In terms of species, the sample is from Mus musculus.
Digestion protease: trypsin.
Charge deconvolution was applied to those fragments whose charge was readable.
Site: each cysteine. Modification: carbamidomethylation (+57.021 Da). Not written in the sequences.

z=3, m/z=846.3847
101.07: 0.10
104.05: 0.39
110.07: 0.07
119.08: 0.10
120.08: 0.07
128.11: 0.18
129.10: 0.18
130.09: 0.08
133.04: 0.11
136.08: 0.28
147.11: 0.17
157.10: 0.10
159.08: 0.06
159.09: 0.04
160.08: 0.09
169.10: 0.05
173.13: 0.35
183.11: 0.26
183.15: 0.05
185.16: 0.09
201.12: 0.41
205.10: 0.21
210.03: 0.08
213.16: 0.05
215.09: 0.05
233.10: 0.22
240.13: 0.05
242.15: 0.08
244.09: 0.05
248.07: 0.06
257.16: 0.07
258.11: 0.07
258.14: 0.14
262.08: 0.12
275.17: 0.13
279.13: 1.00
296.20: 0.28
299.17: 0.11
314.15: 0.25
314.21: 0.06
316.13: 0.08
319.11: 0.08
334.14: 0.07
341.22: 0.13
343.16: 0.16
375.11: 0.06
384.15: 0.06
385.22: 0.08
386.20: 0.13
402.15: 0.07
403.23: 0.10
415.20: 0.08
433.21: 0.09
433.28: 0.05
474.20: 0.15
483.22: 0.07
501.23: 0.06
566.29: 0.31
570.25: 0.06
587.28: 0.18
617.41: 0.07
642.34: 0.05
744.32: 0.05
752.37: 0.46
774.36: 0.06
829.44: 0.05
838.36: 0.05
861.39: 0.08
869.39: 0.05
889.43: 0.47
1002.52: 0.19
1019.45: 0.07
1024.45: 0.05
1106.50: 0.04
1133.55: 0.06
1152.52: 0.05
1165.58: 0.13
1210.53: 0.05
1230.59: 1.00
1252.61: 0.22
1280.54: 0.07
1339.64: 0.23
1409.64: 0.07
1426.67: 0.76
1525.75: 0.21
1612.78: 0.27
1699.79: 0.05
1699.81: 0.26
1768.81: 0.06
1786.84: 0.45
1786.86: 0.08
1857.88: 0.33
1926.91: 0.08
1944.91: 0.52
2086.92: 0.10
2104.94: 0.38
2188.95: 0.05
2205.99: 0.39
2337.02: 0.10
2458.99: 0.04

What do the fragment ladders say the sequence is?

From precursor m/z 846.3847 and charge 3+, the neutral mass comes to 2536.132 Da.

We read the y series from the C-terminus, starting from water plus a proton (19.018):
y1 147.11: +128.09 = K
y2 275.17: +128.06 = Q
y3 403.23: +128.06 = Q
y4 566.29: +163.06 = Y
y5 752.37: +186.08 = W
y6 889.43: +137.06 = H
y7 1002.52: +113.09 = L/I
y8 1165.58: +163.06 = Y
y9 1252.61: +87.03 = S
y10 1339.64: +87.03 = S
y11 1426.67: +87.03 = S
y12 1525.75: +99.08 = V
y13 1612.78: +87.03 = S
y14 1699.81: +87.03 = S
y15 1786.84: +87.03 = S
y16 1857.88: +71.04 = A
y17 1944.91: +87.03 = S
y18 2104.94: +160.03 = C(+57.02)
y19 2205.99: +101.05 = T
y20 2337.02: +131.03 = M
From the last y ion to the whole peptide (MH+): 200.12 = possibly L/I + S, or T + V

Start at 1.007 (a proton) and follow the b series from the N-terminus:
b2 201.12: +200.11 = possibly L/I + S, or T + V
b4 433.21: +232.09 = possibly M + T

Partial sequence: {200.11}MTCSASSSVSSSYLHWYQQK. Mass does not tell L from I, so L stands for either.

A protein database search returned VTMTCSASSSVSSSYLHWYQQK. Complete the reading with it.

The gap of 200.11 is VT, calculated 200.116.
Peptide mass: 2536.136 Da (calculated).

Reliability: near certain, 99%
Fragment annotation: 1426.67: y_11; 1944.91: y_17; 889.43: y_6; 752.37: y_5; 1786.84: y_15; 201.12: b_2; 2205.99: y_19; 104.05: M immonium; 2104.94: y_18; 173.13: a_2; 1857.88: y_16; 566.29: y_4; 136.08: Y immonium; 1612.78: y_13; 1699.81: y_14; 183.11: b_2-H2O; 314.15: b_3-H2O; 1339.64: y_10; 1252.61: y_9; 233.10: internal-TM; 1525.75: y_12; 205.10: internal-TM-CO; 1002.52: y_7; 129.10: y_1-H2O; 147.11: y_1; 258.14: y_2-NH3; 1165.58: y_8; 386.20: y_3-NH3; 275.17: y_2; 262.08: internal-TC; 133.04: C(cam) immonium; 2086.92: y_18-H2O; 403.23: y_3; 101.07: Q immonium; 2337.02: y_20; 433.21: b_4; 1926.91: y_17-H2O; 316.13: internal-TMT-H2O; 130.09: y_1-NH3; 415.20: b_4-H2O; 385.22: y_3-H2O; 319.11: internal-CSA; 1409.64: y_11-NH3; 257.16: y_2-H2O; 110.07: H immonium; 334.14: internal-TMT; 248.07: internal-CS; 159.08: internal-SA; 1210.53: y_21-H2O²⁺; 2188.95: y_19-NH3; 215.09: internal-TM-H2O; 159.09: W immonium